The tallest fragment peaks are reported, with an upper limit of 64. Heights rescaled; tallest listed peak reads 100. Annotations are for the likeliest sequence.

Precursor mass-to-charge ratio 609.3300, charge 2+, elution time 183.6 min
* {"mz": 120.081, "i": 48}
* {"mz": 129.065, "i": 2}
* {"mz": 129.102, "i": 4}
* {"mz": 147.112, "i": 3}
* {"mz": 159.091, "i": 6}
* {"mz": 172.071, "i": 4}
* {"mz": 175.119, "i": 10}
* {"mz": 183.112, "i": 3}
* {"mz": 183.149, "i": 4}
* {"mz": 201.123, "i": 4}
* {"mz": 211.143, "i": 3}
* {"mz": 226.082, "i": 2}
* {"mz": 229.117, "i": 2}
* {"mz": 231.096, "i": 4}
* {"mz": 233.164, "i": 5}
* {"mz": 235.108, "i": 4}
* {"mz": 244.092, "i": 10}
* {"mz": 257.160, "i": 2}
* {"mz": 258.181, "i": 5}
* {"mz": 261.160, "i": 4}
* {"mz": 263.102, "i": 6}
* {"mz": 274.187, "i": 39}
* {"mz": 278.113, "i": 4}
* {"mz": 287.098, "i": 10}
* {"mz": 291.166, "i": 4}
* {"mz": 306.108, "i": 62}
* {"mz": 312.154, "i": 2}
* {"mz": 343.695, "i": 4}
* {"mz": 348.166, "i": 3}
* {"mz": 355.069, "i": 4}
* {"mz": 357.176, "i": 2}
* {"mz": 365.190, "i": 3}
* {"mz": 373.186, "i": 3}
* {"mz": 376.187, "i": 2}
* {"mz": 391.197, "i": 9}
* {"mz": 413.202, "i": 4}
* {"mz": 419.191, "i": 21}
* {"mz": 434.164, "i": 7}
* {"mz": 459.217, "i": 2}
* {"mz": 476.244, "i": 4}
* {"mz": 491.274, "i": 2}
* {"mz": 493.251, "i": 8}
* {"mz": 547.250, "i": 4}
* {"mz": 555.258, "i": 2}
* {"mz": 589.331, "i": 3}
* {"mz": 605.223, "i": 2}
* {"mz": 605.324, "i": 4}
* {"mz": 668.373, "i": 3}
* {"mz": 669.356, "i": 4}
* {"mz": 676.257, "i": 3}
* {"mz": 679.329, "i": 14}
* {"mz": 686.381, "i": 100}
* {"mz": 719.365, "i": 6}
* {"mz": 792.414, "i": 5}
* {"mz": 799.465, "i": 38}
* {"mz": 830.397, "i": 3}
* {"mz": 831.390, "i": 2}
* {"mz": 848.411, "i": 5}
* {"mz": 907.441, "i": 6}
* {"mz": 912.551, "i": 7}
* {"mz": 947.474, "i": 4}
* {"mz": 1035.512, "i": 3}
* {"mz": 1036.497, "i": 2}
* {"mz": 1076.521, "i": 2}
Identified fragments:
  120.081 imm F
  175.119 y1
  183.112 internal-IS-H2O
  183.149 internal-LP-CO
  201.123 internal-IS
  211.143 internal-LP
  233.164 internal-FI-CO
  257.160 y2-NH3
  261.160 internal-FI
  274.187 y2
  278.113 a2
  306.108 b2
  343.695 y6++
  391.197 a3
  413.202 internal-PISD
  419.191 b3
  459.217 y4-NH3
  476.244 y4
  589.331 y5
  668.373 y6-H2O
  669.356 y6-NH3
  686.381 y6
  799.465 y7
  912.551 y8
Suggested sequence: (+43.01)-DFILPISDVR (secure, 99%)
Elemental formula: C55H88N14O17; Explained intensity: 70%; Backbone bonds with an ion: 7 of 9; Species: Homo sapiens; Neutral mass: 1216.645 Da; Stretches of unproven order: D1-F2, S7-D8

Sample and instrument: The sample material stems from Homo sapiens. Conditions of this sample: run type: fraction series; strain: HEK293; material: cells; dose: 250 µg peptide; fraction: 01. The proteins underwent trypsin digestion. Precursor fragmentation: HCD.